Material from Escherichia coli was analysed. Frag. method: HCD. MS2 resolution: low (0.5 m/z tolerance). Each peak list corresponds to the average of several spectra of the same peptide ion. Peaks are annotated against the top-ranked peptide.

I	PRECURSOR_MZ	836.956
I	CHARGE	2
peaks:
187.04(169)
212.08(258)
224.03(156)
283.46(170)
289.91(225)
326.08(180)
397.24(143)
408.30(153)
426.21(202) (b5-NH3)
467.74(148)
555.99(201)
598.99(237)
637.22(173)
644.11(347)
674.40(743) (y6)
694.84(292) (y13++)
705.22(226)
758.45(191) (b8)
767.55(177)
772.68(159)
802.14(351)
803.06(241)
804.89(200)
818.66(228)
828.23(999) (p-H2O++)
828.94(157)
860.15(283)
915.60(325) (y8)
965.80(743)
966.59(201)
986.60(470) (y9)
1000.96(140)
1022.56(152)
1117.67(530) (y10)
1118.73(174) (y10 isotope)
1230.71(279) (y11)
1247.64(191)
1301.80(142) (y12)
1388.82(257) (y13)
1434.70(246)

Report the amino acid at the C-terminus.
Arginine, i.e. R.

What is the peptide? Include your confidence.
QGVSALMALKPETATR, very strong, 99%

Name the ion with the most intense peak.
Ion p-H2O++ is the peak at m/z 828.23: the whole peptide after loss of water.

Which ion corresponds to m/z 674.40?
m/z 674.40 is y6: the last 6 residues (PETATR), charge 1+.